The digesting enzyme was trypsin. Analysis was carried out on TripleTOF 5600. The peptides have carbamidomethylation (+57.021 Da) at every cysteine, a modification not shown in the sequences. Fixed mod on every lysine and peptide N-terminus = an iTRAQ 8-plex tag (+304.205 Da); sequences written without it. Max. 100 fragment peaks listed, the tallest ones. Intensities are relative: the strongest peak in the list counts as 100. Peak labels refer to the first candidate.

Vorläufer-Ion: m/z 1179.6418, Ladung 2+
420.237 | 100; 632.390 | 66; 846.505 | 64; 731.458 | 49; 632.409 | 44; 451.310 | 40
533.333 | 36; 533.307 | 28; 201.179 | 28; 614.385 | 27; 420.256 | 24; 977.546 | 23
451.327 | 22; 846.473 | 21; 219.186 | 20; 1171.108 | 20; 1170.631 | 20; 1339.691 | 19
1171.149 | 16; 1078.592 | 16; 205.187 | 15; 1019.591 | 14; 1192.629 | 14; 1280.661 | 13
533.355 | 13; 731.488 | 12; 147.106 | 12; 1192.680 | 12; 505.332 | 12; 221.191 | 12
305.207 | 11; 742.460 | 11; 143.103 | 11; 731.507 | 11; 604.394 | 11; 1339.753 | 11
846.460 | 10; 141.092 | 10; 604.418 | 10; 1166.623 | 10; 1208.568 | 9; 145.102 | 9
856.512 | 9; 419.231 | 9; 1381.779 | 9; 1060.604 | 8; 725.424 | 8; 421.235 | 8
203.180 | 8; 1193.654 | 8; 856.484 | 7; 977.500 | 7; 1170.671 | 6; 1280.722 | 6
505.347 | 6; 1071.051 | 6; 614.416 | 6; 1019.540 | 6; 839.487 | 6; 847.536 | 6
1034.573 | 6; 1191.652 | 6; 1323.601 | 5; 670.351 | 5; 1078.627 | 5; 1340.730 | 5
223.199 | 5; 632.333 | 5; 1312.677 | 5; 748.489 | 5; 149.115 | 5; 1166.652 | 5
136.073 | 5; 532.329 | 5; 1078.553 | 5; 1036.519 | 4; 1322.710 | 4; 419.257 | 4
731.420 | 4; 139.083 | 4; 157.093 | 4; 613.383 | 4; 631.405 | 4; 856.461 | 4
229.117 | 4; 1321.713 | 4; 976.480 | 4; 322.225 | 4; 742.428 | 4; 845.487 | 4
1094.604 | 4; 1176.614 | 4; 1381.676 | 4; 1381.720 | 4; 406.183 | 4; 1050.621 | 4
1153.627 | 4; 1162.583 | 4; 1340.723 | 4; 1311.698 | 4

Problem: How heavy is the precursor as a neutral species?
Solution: 2357.269 Da, the result of (m/z minus 1.00728) times 2.

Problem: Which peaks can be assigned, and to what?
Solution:
  451.310 y1
  614.385 y2
  742.428 y3
  856.484 y4
  1019.540 y5
  1166.623 y6
  1280.661 y7
  1381.720 y8
  420.237 b1
  533.333 b2
  632.390 b3
  731.458 b4
  846.473 b5
  977.546 b6
  1078.592 b7
  1192.629 b8
  1339.691 b9
  725.424 y3-NH3
  505.332 a2
  604.394 a3
  1311.698 a9
  1170.631 precursor-H2O²⁺
  1171.108 precursor-NH3²⁺

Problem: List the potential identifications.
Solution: DLVVDMTNFYNQYK (confidence 0.99)

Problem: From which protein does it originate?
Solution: Succinate dehydrogenase [ubiquinone] iron-sulfur subunit, mitochondrial (Ahy_B06g084911, A0A444YT04), residues 142 to 155 (not unique: other genes encoding it, 1).

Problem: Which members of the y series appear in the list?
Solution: y1, y2, y3, y4, y5, y6, y7 and y8.

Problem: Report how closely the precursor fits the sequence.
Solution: From the calculated m/z, 1179.6166, an error of +21.3 ppm follows.